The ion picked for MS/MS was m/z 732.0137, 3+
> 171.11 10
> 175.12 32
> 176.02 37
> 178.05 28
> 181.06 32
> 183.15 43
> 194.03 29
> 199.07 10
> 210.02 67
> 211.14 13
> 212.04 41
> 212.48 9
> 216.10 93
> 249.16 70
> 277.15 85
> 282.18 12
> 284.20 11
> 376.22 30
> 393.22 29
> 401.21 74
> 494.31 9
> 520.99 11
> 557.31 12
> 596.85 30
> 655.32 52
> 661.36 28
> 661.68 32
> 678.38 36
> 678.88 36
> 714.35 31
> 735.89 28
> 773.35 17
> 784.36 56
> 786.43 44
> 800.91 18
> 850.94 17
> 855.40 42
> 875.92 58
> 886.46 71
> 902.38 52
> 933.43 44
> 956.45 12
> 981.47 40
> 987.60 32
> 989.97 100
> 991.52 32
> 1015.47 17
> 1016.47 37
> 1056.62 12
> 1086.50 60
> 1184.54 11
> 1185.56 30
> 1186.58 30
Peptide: SQLDNRPAQGGNTAEFDAFR
Match confidence: very strong
Molecular formula: C92H140N30O33
Calculated mass: 2193.0199 Da
Mass error: -0.3 ppm
Backbone bonds with an ion: 11 of 19
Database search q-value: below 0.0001
Taxon: Pseudomonas aeruginosa
Annotated peaks: y18++ at 989.97, b2 at 216.10, y16++ at 875.92, y6 at 784.36, y5 at 655.32, y17++ at 933.43, y7 at 855.40, y18-NH3++ at 981.47, y1 at 175.12, b6 at 714.35, y3 at 393.22, y8 at 956.45, y11 at 1184.54, b2-NH3 at 199.07
Another precursor seems to contribute: YLVAIEQEDPER [z=2] - b2 at 277.15, b3 at 376.22, y3 at 401.21, y6 at 773.35, y7 at 902.38, y8 at 1015.47, y9 at 1086.50

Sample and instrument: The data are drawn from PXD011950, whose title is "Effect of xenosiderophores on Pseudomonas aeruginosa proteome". This sample is of Pseudomonas aeruginosa PAO1 origin. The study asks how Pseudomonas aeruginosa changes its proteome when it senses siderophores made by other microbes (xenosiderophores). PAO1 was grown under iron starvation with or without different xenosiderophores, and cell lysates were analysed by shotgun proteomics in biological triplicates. Proteolysis: trypsin. Mass spectrometer: Q Exactive.